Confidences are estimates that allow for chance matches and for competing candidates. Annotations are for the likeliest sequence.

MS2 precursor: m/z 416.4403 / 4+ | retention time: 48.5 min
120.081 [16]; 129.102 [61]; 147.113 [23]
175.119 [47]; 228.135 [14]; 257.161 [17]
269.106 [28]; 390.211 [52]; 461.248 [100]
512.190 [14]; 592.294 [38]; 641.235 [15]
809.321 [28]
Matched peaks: [(175.12, "y1"), (269.11, "b2"), (390.21, "y3"), (461.25, "y4"), (512.19, "b4"), (592.29, "y5"), (641.24, "b5"), (809.32, "b7-H2O")]
ID: MHNEEVSMLMATNR (secure, 99%)
Modified residues: none
Formula: C66H111N21O23S3
Monoisotopic mass: 1661.7324 Da
Error: -0.2 ppm
Bonds covered: 7 of 13
Taxon: Streptococcus mutans
Order not shown by the fragments: M1-H2, N3-E4, V6-L9, T12-N13

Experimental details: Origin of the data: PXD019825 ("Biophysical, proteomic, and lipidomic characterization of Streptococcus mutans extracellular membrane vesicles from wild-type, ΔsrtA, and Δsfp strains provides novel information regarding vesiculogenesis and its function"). Source organism: Streptococcus mutans serotype C. Sample conditions: material: cytoplasmic membrane; medium: Terleckyj defined medium; genotype: srtA deletion. The protease here was trypsin. The mass spectrometer used for acquisition was Q Exactive HF.